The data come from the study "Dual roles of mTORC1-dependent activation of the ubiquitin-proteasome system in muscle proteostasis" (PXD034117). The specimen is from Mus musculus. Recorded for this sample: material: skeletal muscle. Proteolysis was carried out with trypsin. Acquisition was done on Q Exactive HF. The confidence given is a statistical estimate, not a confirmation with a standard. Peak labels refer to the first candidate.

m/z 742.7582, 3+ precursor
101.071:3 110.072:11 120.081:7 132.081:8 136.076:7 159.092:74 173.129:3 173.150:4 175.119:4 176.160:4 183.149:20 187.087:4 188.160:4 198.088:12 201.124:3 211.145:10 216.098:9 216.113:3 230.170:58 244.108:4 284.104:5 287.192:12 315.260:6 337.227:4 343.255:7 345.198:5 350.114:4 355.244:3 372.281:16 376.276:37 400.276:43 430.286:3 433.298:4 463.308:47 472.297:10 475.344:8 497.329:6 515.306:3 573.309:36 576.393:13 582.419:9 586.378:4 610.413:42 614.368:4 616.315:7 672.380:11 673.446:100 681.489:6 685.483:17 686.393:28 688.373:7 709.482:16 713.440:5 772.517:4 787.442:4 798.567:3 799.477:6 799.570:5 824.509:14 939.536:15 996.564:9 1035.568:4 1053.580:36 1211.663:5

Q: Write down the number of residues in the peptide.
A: It contains 17 residues.

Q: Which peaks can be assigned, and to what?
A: 159.092 -> W immonium | 173.129 -> internal TV-CO | 183.149 -> internal LP-CO | 198.088 -> internal NT-H2O | 201.124 -> internal TV | 211.145 -> internal LP | 216.098 -> internal NT | 216.113 -> internal GW-CO | 230.170 -> whole tag | 244.108 -> internal GW | 287.192 -> b1 | 337.227 -> y4²⁺ | 372.281 -> a2 | 376.276 -> y1 | 400.276 -> b2 | 463.308 -> y2 | 497.329 -> b3 | 576.393 -> y3 | 582.419 -> a4 | 610.413 -> b4 | 673.446 -> y4 | 681.489 -> a5 | 709.482 -> b5 | 772.517 -> y5 | 824.509 -> b6 | 939.536 -> b7 | 996.564 -> b8 | 1035.568 -> b9-H2O | 1053.580 -> b9

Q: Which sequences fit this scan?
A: (+229.16)-GLPLVDDGGWNTVPISK(+229.16)
Est. probability: 99%